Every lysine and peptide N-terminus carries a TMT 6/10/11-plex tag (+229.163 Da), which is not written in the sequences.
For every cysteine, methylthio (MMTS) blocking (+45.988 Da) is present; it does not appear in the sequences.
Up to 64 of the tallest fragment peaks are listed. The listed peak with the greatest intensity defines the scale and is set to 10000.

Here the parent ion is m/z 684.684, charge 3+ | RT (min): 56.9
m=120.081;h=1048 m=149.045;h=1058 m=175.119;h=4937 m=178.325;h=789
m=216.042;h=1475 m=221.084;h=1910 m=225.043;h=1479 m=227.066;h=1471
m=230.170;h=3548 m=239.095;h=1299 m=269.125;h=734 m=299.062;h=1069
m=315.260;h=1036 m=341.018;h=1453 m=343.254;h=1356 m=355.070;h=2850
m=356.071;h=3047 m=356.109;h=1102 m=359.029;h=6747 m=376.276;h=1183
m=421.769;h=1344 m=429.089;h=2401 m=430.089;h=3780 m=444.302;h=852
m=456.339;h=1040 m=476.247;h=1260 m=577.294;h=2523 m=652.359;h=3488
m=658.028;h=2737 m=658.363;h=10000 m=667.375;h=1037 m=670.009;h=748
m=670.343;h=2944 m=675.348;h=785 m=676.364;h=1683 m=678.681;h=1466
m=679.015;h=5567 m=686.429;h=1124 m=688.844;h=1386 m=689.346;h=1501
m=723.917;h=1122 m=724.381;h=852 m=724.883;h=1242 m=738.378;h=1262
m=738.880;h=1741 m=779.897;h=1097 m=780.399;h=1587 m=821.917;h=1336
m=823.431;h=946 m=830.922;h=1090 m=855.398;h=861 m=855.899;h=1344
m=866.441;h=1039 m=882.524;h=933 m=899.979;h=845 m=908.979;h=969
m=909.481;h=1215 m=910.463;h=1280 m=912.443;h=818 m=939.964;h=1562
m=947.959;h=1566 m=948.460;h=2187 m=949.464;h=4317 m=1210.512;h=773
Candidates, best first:
- ILTERGY[Phospho]SFVTTAER (99%)
PTMs: phosphorylation on Y7; Formula: C85[13C]4H144N22[15N]O30P; Theoretical neutral mass: 2051.0292 Da; Cleavages seen: 10 of 14; Residues whose order the peaks leave open: T3-E4, G6-Y7, T12-E14
Fragment matches: 120.081 [imm(F)] | 175.119 [y1] | 216.042 [imm(Y(ph))] | 230.170 [whole tag] | 315.260 [a1] | 343.254 [b1] | 421.769 [b5++] | 456.339 [b2] | 476.247 [y4] | 577.294 [y5] | 676.364 [y6] | 678.681 [precursor-H2O+++] | 679.015 [precursor-NH3+++] | 686.429 [b4] | 688.844 [b9++] | 689.346 [b9++ iso1] | 738.378 [b10++] | 738.880 [b10++ iso1] | 779.897 [b11-H2O++] | 780.399 [b11-H2O++ iso1] | 823.431 [y7] | 855.398 [y14++] | 855.899 [y14++ iso1] | 882.524 [b6-NH3] | 910.463 [y8] | 1210.512 [y10]

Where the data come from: This sample is of Mus musculus origin. Sample conditions: strain: C57BL/6J; material: quadriceps muscle; extract: TiO2 phosphopeptide enrichment (acetyl-lysine flow-through); sex: male; mixed groups: young, aged, aged + Corylin, pooled reference. Proteolysis: trypsin. Acquisition instrument: Orbitrap Fusion Lumos.